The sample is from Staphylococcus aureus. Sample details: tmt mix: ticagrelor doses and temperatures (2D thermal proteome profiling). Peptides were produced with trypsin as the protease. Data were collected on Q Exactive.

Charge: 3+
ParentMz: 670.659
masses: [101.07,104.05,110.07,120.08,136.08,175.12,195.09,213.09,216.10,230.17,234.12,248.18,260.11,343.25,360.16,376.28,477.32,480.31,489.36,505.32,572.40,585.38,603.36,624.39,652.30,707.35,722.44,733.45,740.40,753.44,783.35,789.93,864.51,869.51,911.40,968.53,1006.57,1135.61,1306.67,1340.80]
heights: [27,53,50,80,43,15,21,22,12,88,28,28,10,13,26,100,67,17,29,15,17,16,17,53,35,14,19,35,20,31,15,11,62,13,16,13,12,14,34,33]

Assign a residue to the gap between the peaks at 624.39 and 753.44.
Measured gap 129.05 versus residue mass 129.04: a match to glutamate (E).

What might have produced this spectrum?
GHSLGEAMQMSQEFTK[+229.1629] - firm

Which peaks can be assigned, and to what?
- 376.28: y(1)
- 477.32: y(2)
- 624.39: y(3)
- 753.44: y(4)
- 968.53: y(6)
- 195.09: b(2)
- 652.30: b(7)
- 783.35: b(8)
- 911.40: b(9)
- 216.10: internal SQ
- 260.11: internal MQ
- 101.07: imm(Q)
- 104.05: imm(M)
- 110.07: imm(H)
- 120.08: imm(F)
- 230.17: intact tag

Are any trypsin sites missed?
Missed sites: 0.

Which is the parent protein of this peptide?
Iron-sulfur cluster assembly scaffold protein IscU (uscU, W8TN88), residues 82 to 97; number of other genes with the same peptide: 3.

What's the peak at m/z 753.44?
m/z 753.44 represents y(4), namely the last 4 residues (EFTK), charge 1+.